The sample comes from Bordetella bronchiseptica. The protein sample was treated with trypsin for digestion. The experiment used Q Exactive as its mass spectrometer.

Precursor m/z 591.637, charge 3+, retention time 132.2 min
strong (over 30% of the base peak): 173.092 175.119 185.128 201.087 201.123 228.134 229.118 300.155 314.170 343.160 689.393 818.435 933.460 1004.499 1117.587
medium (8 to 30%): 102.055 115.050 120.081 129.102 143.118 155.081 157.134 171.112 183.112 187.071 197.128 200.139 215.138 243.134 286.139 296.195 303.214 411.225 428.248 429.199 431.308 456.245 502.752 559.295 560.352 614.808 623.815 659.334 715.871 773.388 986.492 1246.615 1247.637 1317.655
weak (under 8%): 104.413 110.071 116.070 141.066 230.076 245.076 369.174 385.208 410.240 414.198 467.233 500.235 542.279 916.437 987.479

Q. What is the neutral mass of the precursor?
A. Result 1771.889 Da; calc: (m/z − 1.00728) × 3.

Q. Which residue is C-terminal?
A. It is arginine (R).

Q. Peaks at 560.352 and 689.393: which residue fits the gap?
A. The match is glutamate (E): gap 129.041, residue mass 129.043.

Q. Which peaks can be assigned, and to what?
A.
175.12 → y1
303.21 → y2
431.31 → y3
560.35 → y4
689.39 → y5
818.44 → y6
933.46 → y7
467.23 → y7++
1004.50 → y8
502.75 → y8++
1117.59 → y9
559.30 → y9++
1246.62 → y10
623.82 → y10++
1317.66 → y11
659.33 → y11++
715.87 → y12++
773.39 → y13++
115.05 → b2
228.13 → b3
343.16 → b4
456.25 → b5
916.44 → y7-NH3
986.49 → y8-H2O
987.48 → y8-NH3
614.81 → y10-H2O++
200.14 → a3
428.25 → a5
143.12 → internal GL-CO
157.13 → internal LA-CO
171.11 → internal GL
173.09 → internal AE-CO
185.13 → internal LA
187.07 → internal AD
201.09 → internal AE
201.12 → internal LD-CO
215.14 → internal EL-CO
229.12 → internal LD
243.13 → internal EL
245.08 → internal DE
286.14 → internal GLD
300.16 → internal DLA
314.17 → internal LAE
385.21 → internal AELA
429.20 → internal DLAE
102.06 → imm E

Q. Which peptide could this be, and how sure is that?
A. GGLDLAELADEEEKKR
Confidence: very high

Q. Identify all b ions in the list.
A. b2, b3, b4 and b5.

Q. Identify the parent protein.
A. Chaperone protein HtpG (htpG, Q7WQ31), residues 496 to 511.